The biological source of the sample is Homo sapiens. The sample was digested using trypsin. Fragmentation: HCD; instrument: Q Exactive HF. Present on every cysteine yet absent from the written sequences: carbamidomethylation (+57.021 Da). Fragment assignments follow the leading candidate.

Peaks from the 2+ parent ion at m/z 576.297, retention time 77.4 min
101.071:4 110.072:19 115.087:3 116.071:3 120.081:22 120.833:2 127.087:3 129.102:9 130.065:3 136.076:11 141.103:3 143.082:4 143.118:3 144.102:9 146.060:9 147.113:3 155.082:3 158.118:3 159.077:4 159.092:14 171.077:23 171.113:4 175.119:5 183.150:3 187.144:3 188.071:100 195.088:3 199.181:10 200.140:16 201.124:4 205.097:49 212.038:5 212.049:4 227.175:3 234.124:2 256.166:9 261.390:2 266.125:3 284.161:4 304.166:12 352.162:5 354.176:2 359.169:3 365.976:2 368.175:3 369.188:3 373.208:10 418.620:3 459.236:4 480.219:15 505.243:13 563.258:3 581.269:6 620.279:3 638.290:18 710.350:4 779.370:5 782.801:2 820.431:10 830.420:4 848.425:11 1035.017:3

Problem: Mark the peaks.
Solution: 205.10: y1, 304.17: y2, 352.16: b3, 480.22: b4, 581.27: b5, 638.29: b6, 368.18: b7++, 848.43: b8, 563.26: b5-H2O, 620.28: b6-H2O, 359.17: b7-H2O++, 830.42: b8-H2O, 820.43: a8, 101.07: Q immonium, 110.07: H immonium, 159.09: W immonium

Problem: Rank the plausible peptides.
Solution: VDHQTGPIVW 99%

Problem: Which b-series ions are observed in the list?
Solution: b3, b4, b5, b6, b7 and b8.

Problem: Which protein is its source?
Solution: Glucose-6-phosphate isomerase (GPI, P06744), residues 371 to 380.

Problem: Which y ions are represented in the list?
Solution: y1 and y2.